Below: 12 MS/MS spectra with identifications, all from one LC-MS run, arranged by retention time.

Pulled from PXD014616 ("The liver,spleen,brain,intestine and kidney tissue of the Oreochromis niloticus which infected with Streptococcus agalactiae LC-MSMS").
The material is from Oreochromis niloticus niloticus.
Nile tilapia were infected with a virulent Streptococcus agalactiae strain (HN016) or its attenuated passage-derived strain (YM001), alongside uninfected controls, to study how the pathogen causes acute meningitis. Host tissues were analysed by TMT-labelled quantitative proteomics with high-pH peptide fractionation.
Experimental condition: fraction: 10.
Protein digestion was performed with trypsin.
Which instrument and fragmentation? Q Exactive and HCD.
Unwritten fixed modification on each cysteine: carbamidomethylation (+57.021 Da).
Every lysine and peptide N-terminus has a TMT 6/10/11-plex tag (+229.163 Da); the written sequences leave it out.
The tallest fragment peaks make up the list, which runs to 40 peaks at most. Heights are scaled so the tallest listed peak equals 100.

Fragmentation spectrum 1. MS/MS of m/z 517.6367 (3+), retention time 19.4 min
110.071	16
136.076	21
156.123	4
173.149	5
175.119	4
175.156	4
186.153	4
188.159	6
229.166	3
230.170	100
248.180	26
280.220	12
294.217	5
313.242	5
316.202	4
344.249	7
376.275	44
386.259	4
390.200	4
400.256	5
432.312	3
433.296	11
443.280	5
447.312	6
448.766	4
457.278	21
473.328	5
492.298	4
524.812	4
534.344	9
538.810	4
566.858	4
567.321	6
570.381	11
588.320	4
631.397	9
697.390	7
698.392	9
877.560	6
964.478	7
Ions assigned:
ion	m/z
y1	376.275
y7	964.478
b1^2+	294.217
b3^2+	386.259
b7^2+	588.320
whole tag	230.170
Top hit: KPSSSDDK (prob. 0.90)
Modified residues: only the fixed ones | Elemental formula: C58[13C]12H118N13[15N]3O22 | Bonds covered: 3 of 7 | Source protein: non-specific serine/threonine protein kinase (ARAF, I3JW49) | Protein positions: 322-329 | Residues the ladder does not order: P2-S3, S4-D7

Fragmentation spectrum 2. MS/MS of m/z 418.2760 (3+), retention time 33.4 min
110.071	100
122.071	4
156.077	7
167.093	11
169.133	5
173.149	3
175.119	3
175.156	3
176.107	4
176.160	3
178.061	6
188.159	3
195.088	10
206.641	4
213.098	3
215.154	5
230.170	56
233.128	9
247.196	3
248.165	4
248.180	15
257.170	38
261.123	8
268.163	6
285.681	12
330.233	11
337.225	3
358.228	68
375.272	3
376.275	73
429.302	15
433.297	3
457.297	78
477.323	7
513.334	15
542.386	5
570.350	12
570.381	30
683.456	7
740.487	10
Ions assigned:
ion	m/z
y1	376.275
y2	513.334
y2^2+	257.170
y3	570.350
y3^2+	285.681
b1	358.228
b2	457.297
b3	570.381
b5	740.487
a1	330.233
a2	429.302
a3	542.386
internal GH-28	167.093
internal GH	195.088
imm. H	110.071
whole tag	230.170
Top hit: QVLLGHK (prob. 0.99)
Modified residues: only the fixed ones | Elemental formula: C52[13C]8H103N13[15N]2O13 | Bonds covered: 6 of 6 | Source protein: Large ribosomal subunit protein uL13 (RPL13A, A0A669DQ93) | Protein positions: 28-34 | Residues the ladder does not order: none

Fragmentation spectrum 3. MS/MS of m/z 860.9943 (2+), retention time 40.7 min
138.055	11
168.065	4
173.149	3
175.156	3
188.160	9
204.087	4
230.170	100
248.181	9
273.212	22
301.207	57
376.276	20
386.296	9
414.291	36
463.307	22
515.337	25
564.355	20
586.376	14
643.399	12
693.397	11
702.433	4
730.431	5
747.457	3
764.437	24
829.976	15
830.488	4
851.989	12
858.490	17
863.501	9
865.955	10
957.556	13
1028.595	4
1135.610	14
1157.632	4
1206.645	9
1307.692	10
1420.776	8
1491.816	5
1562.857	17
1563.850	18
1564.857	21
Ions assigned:
ion	m/z
y1	376.276
y2	463.307
y3	564.355
y4	693.397
y5	764.437
y6	863.501
y9	1135.610
y10	1206.645
y11	1307.692
y12	1420.776
b1	301.207
b2	414.291
b3	515.337
b4	586.376
b5	643.399
b6	730.431
b7	858.490
b8	957.556
b9	1028.595
b10	1157.632
a1	273.212
a2	386.296
a6	702.433
a7	830.488
precursor-18^2+	851.989
whole tag	230.170
Top hit: ALTAGSQVAETSK (prob. 0.99)
Modified residues: only the fixed ones | Elemental formula: C68[13C]8H131N17[15N]2O25 | Bonds covered: 12 of 12 | Source protein: NADH dehydrogenase [ubiquinone] 1 alpha subcomplex subunit 7 (NDUFA7, A0A669C8Z9) | Protein positions: 75-87 | Residues the ladder does not order: none

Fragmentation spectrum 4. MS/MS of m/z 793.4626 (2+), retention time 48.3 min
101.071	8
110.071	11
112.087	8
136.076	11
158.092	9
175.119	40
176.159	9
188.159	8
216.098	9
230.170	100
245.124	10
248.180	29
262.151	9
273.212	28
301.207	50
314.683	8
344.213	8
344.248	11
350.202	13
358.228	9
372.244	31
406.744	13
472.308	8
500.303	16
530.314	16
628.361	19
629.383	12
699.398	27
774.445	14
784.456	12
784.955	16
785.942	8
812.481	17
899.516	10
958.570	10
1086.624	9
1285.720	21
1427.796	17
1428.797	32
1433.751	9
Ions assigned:
ion	m/z
y1	175.119
y2	262.151
y6^2+	344.213
y7	774.445
y9	958.570
y10	1086.624
y12	1285.720
b1	301.207
b2	372.244
b3	500.303
b4	628.361
b5	699.398
b6	812.481
b7	899.516
y1-17	158.092
y2-17	245.124
a1	273.212
a2	344.248
a3	472.308
precursor-18^2+	784.456
precursor-17^2+	784.955
internal SQ	216.098
imm. Q	101.071
imm. R-17	112.087
whole tag	230.170
Top hit: AAQQAISQVVVSR (prob. 0.99)
Modified residues: only the fixed ones | Elemental formula: C65[13C]4H121N20[15N]O21 | Bonds covered: 9 of 12 | Source protein: Sidoreflexin (SFXN1, A0A669BTZ5) | Protein positions: 221-233 | Residues the ladder does not order: Q8-V11

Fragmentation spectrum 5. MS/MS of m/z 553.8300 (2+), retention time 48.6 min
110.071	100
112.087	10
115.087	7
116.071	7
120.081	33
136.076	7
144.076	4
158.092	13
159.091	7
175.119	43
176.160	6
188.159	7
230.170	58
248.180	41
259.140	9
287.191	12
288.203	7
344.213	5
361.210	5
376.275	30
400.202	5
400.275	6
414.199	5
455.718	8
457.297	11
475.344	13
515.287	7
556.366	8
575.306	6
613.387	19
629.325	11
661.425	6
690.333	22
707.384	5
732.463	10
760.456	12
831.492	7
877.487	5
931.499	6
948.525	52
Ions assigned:
ion	m/z
y1	175.119
y7	707.384
b1	287.191
b2	400.275
b3	457.297
b4	556.366
b5	613.387
b6	760.456
b7	831.492
y1-17	158.092
y2-17	259.140
a6	732.463
imm. R-17	112.087
imm. F	120.081
whole tag	230.170
Top hit: GLGVGFATR (prob. 0.99)
Modified residues: only the fixed ones | Elemental formula: C47[13C]4H84N13[15N]O13 | Bonds covered: 8 of 8 | Source protein: Cellular retinoic acid-binding protein 1 (FABP7, A0A669DTC0) | Protein positions: 23-31 | Residues the ladder does not order: none

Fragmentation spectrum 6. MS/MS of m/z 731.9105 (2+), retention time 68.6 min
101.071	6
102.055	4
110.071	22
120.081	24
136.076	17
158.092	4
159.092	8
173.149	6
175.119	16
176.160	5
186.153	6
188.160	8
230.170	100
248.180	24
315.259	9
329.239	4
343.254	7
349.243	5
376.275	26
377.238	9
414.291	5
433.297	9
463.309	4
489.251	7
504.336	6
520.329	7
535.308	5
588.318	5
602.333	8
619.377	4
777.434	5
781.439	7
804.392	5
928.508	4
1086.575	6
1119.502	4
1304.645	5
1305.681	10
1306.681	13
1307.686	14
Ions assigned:
ion	m/z
y1	376.275
y2	463.309
y3	520.329
y6	781.439
y7	928.508
y9	1086.575
b1	377.238
b3	535.308
a1	349.243
imm. F	120.081
whole tag	230.170
Top hit: FGTFGGFGSK (prob. 0.99)
Modified residues: only the fixed ones | Elemental formula: C64[13C]8H105N13[15N]2O17 | Bonds covered: 6 of 9 | Source protein: AHNAK nucleoprotein (AHNAK, A0A669F3B5) | Protein positions: 6267-6276 | Residues the ladder does not order: G2-T3, G5-F7

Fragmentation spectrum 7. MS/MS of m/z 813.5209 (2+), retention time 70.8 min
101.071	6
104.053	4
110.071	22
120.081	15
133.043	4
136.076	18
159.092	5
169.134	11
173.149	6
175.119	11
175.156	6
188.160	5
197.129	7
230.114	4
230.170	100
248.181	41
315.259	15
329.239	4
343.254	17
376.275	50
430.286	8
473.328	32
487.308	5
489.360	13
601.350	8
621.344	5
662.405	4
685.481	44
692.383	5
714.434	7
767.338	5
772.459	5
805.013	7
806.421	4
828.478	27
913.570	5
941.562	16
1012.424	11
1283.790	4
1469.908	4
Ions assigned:
ion	m/z
y1	376.275
y2	489.360
y4	685.481
y10	1283.790
b1	343.254
b2	430.286
b3	487.308
b4	601.350
b5	714.434
b6	828.478
b7	941.562
a1	315.259
a7	913.570
precursor-17^2+	805.013
whole tag	230.170
Top hit: ISGNLNIPVIK (prob. 0.99)
Modified residues: only the fixed ones | Elemental formula: C69[13C]8H134N16[15N]2O19 | Bonds covered: 9 of 10 | Source protein: Vitellogenin domain-containing protein (apobb.1, A0A669ERS5) | Protein positions: 2232-2242 | Residues the ladder does not order: P8-V9

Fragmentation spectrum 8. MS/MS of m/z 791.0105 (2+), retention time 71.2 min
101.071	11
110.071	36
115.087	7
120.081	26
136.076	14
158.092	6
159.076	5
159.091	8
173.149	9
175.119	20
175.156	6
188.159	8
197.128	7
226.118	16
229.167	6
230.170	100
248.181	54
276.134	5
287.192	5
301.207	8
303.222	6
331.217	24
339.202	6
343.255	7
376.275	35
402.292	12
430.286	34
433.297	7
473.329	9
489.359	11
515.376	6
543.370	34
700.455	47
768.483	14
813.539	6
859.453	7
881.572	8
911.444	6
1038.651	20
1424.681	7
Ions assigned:
ion	m/z
y1	376.275
y2	489.359
y4	700.455
y5	813.539
y7	1038.651
b1	331.217
b2	430.286
b3	543.370
b5	768.483
b6	881.572
a1	303.222
a2	402.292
a3	515.376
internal LPQ	339.202
imm. Q	101.071
whole tag	230.170
Top hit: TVLPQIPNLK (prob. 0.99)
Modified residues: only the fixed ones | Elemental formula: C68[13C]8H131N15[15N]2O18 | Bonds covered: 7 of 9 | Source protein: long-chain-fatty-acid--CoA ligase (ACSL4, A0A669B2N7) | Protein positions: 216-225 | Residues the ladder does not order: P4-Q5, P7-N8

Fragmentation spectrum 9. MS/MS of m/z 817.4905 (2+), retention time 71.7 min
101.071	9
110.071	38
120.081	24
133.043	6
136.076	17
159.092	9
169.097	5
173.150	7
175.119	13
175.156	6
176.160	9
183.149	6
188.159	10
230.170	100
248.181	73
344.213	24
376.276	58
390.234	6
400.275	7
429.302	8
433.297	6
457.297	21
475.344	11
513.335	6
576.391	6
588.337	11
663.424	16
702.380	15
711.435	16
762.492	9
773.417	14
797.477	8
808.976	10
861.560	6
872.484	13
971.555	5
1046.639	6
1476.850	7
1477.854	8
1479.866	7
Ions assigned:
ion	m/z
y1	376.276
y2	475.344
y3	576.391
y4	663.424
y5	762.492
y6	861.560
y8	1046.639
b1	344.213
b2	457.297
b3	588.337
b4	702.380
b5	773.417
b6	872.484
b7	971.555
a2	429.302
precursor-17^2+	808.976
whole tag	230.170
Top hit: NLMNAVVSTVK (prob. 0.99)
Modified residues: only the fixed ones | Elemental formula: C66[13C]8H130N16[15N]2O20S | Bonds covered: 10 of 10 | Source protein: Catenin alpha-1 (ctnna1, I3KMH7) | Protein positions: 865-875 | Residues the ladder does not order: none

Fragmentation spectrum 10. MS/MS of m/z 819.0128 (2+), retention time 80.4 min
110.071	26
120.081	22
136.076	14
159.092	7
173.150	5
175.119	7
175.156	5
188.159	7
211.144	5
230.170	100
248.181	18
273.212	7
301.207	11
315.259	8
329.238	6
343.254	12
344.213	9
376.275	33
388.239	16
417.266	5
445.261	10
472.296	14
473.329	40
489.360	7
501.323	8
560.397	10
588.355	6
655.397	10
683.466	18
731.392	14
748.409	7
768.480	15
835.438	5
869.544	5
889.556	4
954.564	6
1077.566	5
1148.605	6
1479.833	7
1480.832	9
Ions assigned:
ion	m/z
y1	376.275
y2	473.329
y4	683.466
y5	869.544
b1	344.213
b2	445.261
b4	655.397
b5	768.480
b6	954.564
a2	417.266
imm. W	159.092
whole tag	230.170
Top hit: NTPLLWPLPK (prob. 0.99)
Modified residues: only the fixed ones | Elemental formula: C74[13C]8H131N15[15N]2O17 | Bonds covered: 7 of 9 | Source protein: Si:ch211-210c8.6 (si:ch211-210c8.6, A0A669EQA4) | Protein positions: 267-276 | Residues the ladder does not order: P3-L4, P7-L8
Apparently also in the isolation window: LEFESLEALK (2+, m/z 818.98): b2 472.296, y2 489.360, y3 560.397, b4 748.409, b5 835.438, y6 889.556, b7 1077.566, b8 1148.605

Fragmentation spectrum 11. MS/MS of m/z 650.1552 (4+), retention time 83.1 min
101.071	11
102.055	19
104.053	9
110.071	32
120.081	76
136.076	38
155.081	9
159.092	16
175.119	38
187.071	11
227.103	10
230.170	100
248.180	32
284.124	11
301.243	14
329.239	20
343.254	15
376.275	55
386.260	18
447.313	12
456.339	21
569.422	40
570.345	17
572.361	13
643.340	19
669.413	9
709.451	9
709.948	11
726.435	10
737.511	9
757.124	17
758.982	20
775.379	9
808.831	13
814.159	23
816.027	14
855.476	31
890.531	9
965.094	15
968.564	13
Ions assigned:
ion	m/z
y1	175.119
y6	890.531
y9^2+	709.451
y10^2+	758.982
y14^2+	965.094
y18^3+	757.124
b1	329.239
b2	386.260
b4	570.345
b5	669.413
b6	726.435
b7	855.476
b8	968.564
a1	301.243
imm. E	102.055
whole tag	230.170
y9^2+ iso1	709.948
Top hit: VGPSVGELIVKAVAASKER (prob. 0.99)
Modified residues: only the fixed ones | Elemental formula: C108[13C]12H208N27[15N]3O32 | Bonds covered: 11 of 18 | Residues the ladder does not order: P3-S4, K11-V13, A14-E18

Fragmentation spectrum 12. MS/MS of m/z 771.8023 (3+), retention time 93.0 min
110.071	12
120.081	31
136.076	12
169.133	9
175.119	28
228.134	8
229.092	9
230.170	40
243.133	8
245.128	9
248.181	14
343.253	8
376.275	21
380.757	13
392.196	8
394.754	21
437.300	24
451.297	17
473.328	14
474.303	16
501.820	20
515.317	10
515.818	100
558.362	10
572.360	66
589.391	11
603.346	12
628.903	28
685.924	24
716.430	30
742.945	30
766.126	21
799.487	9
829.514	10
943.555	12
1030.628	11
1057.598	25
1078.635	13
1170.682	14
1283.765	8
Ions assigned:
ion	m/z
y1	175.119
y4	474.303
y5	603.346
y6	716.430
y7	829.514
y8	943.555
y9	1057.598
y10	1170.682
y11	1283.765
b3^2+	394.754
b4^2+	451.297
b5	1030.628
b5^2+	515.818
b6^2+	572.360
b7^2+	628.903
b8^2+	685.924
b9^2+	742.945
b10^2+	799.487
y2-17	245.128
precursor-17^3+	766.126
internal LN	228.134
internal NN	229.092
internal LE	243.133
whole tag	230.170
Top hit: KNSLELLNNILEVLSR (prob. 0.99)
Modified residues: only the fixed ones | Elemental formula: C97[13C]8H183N25[15N]2O30 | Bonds covered: 11 of 15 | Source protein: Dedicator of cytokinesis 2 (DOCK2, A0A669DWQ3) | Protein positions: 848-863 | Residues the ladder does not order: K1-S3, V13-S15